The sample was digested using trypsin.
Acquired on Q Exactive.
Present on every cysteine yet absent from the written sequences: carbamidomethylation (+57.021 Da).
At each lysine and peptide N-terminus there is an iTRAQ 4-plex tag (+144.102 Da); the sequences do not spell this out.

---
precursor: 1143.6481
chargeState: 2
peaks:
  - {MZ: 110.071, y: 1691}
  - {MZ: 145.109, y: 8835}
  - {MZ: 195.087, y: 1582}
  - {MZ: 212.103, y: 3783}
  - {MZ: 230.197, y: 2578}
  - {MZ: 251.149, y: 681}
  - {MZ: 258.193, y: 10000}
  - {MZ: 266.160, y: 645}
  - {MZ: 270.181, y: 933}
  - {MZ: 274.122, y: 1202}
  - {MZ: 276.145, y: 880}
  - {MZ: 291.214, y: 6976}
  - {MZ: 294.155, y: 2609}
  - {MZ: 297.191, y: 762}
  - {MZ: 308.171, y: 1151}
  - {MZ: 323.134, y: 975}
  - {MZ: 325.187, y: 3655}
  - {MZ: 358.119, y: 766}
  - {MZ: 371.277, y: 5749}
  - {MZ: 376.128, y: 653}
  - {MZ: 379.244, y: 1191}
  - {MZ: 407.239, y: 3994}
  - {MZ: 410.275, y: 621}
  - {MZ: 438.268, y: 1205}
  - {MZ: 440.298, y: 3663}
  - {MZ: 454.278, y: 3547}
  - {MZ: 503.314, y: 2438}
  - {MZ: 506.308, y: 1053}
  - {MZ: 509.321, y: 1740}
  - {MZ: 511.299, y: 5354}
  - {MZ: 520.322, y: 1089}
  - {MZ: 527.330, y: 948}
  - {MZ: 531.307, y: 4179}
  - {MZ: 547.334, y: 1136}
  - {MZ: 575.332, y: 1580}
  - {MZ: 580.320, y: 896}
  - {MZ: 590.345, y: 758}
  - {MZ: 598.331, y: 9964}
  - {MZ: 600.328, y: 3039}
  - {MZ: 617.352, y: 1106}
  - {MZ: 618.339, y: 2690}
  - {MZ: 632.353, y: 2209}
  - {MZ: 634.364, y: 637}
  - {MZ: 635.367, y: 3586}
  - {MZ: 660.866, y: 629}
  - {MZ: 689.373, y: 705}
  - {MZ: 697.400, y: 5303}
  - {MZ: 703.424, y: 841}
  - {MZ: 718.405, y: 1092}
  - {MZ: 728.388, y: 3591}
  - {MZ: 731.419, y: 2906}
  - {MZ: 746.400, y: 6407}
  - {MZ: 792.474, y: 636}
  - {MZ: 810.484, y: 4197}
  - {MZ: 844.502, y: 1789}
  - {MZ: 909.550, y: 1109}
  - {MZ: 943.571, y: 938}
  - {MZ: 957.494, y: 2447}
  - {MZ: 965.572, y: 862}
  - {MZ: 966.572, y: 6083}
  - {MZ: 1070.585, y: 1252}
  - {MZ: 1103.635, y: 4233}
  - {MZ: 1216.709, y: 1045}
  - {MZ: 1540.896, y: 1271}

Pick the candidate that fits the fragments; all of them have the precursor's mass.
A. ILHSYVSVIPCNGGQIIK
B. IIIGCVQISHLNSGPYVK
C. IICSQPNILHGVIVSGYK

IICSQPNILHGVIVSGYK, choice C.

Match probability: 99%
Annotation: 110.071 -> imm H, 145.109 -> intact tag, 195.087 -> int. HG, 212.103 -> int. PN, 230.197 -> a1, 251.149 -> int. LH, 258.193 -> b1, 270.181 -> int. GVI, 274.122 -> int. IC, 291.214 -> y1, 294.155 -> int. HGV, 308.171 -> int. LHG, 325.187 -> int. PNI, 358.119 -> int. CSQ-H2O, 371.277 -> b2, 376.128 -> int. CSQ, 407.239 -> int. LHGV, 438.268 -> int. PNIL, 454.278 -> y2, 503.314 -> a3, 511.299 -> y3, 531.307 -> b3, 575.332 -> int. PNILH, 580.320 -> y4-H2O, 590.345 -> a4, 598.331 -> y4, 600.328 -> b4-H2O, 618.339 -> b4, 632.353 -> int. PNILHG, 660.866 -> b10(2+), 689.373 -> b11(2+), 697.400 -> y5, 718.405 -> a5, 728.388 -> b5-H2O, 746.400 -> b5, 792.474 -> y6-H2O, 810.484 -> y6, 909.550 -> y7, 957.494 -> b7, 966.572 -> y8, 1070.585 -> b8, 1103.635 -> y9, 1216.709 -> y10, 1540.896 -> y13